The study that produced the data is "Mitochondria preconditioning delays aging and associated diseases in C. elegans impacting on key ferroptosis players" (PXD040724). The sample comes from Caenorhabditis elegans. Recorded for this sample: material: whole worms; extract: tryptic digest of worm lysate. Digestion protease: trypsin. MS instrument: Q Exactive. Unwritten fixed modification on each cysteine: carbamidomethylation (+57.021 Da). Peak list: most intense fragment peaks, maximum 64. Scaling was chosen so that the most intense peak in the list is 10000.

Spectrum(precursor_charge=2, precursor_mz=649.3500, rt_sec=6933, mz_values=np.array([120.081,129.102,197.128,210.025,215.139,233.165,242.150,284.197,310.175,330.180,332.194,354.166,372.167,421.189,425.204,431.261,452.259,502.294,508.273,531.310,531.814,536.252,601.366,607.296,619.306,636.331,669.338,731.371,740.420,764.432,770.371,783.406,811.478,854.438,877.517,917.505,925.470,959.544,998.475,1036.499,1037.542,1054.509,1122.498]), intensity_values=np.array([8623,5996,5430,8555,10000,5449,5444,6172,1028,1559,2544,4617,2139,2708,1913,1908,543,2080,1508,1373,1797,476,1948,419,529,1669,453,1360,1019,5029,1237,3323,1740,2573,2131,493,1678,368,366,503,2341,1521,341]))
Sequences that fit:
- LFCIYVAVGQK, near certain
Chemical formula: C61H96N14O15S; Calculated mass: 1296.6900 Da; Intensity explained: 37%; Bond coverage: 7 of 10; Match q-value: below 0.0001; Source protein: ATP synthase subunit alpha, mitochondrial (atp-1, Q9XXK1); Taxon: Caenorhabditis elegans
Peak annotations: imm. F at 120.08, y1-18 at 129.10, a2 at 233.17, y3 at 332.19, b3 at 421.19, y4 at 431.26, y5 at 502.29, internal-CIYV at 536.25, y6 at 601.37, y7 at 764.43, y8 at 877.52, y9 at 1037.54